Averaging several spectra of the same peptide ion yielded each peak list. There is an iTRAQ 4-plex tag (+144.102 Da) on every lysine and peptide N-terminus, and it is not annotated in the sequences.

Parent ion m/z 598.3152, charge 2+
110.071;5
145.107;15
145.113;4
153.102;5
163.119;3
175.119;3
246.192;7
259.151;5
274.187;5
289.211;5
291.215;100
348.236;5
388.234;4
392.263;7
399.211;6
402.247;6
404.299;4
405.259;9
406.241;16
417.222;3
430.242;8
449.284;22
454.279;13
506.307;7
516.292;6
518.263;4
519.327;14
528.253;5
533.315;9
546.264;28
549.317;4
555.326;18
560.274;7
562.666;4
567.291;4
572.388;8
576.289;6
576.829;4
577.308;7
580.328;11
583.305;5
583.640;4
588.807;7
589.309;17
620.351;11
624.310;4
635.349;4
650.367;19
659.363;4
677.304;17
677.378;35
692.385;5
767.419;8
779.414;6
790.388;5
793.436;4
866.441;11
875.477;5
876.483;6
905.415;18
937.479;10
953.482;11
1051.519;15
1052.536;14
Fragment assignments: 291.215 y1, 406.241 y2, 519.327 y3, 650.367 y4, 779.414 y5, 866.441 y6, 937.479 y7, 259.151 b1, 417.222 b3, 546.264 b4, 677.304 b5, 790.388 b6, 905.415 b7, 274.187 y1-NH3, 388.234 y2-H2O, 399.211 b3-H2O, 528.253 b4-H2O, 518.263 a4, 589.309 prec-H2O^2, 145.107 intact tag
Possible sequences: {"NASEMIDK": "99%"}
Modified residues: only the fixed ones
Monoisotopic mass: 1194.6158 Da
Cleavages seen: 7 of 7
Order not fixed by the main ion series: none

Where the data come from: Source organism: Plasmodium falciparum. MS/MS fragmentation: HCD.